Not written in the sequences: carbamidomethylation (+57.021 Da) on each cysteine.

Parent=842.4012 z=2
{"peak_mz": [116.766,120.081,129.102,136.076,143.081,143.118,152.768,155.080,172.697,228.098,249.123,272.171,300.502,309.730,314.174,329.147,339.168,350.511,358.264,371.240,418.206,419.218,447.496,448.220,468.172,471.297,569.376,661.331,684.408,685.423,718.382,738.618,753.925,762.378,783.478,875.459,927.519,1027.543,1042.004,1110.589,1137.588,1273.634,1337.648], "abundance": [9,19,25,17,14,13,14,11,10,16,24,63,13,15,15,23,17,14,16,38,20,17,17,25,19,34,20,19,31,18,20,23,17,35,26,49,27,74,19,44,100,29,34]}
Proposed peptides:
  GSTTYM[+15.9949]DEVDVVVPR, probability 99%
Modifications: oxidation on M6 | Molecular formula: C71H114N18O27S | Calculated monoisotopic mass: 1682.7822 Da | Share of listed intensity explained: 32% | Bonds covered: 7 of 14 | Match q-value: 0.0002 | Protein match: Glycolate oxidase, subunit GlcD (ANACAC_01353, B0MCR1) | Location: 338-352 | Precursor neutral mass: 1682.788 Da
Labelled peaks: 272.171 (y_2); 371.240 (y_3); 569.376 (y_5); 684.408 (y_6); 783.478 (y_7); 1027.543 (y_9); 1337.648 (y_11); 228.098 (b_3-H2O); 329.147 (b_4-H2O); 314.174 (int VDV); 136.076 (imm. Y)

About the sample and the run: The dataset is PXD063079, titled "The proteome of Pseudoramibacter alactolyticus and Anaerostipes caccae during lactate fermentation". The study covers Anaerostipes caccae and Pseudoramibacter alactolyticus. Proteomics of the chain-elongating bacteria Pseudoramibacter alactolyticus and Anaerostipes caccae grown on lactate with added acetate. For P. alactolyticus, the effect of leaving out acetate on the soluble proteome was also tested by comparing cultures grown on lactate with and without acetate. Experimental condition: material: cells; time: mid-exponential phase. Proteolysis was carried out with trypsin. Fragment spectra were generated by HCD and measured on Q Exactive.